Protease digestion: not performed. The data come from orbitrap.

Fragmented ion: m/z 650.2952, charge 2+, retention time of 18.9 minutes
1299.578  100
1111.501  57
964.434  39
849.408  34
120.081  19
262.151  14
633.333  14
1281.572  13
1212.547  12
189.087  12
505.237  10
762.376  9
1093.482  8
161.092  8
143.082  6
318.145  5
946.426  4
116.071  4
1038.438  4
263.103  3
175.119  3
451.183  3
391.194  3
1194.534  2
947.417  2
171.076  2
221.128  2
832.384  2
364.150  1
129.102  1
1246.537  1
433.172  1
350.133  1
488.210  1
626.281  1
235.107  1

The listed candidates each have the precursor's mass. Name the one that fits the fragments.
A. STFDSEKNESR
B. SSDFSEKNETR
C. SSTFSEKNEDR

Candidate A. Matched b and y ions stand at 13 for A, 2 for B and 2 for C.

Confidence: secure
Peak assignments: 1299.578 -> precursor, 1111.501 -> y9, 964.434 -> y8, 849.408 -> y7, 120.081 -> immonium F, 262.151 -> y2, 633.333 -> y5, 1212.547 -> y10, 189.087 -> b2, 505.237 -> y4, 762.376 -> y6, 161.092 -> a2, 318.145 -> b3-H2O, 946.426 -> y8-H2O, 1038.438 -> b9, 263.103 -> int. FD, 175.119 -> y1, 451.183 -> b4, 391.194 -> y3, 1194.534 -> y10-H2O, 947.417 -> y8-NH3, 171.076 -> b2-H2O, 832.384 -> y7-NH3, 364.150 -> int. TFD, 433.172 -> b4-H2O, 350.133 -> int. FDS, 488.210 -> y4-NH3, 235.107 -> int. FD-CO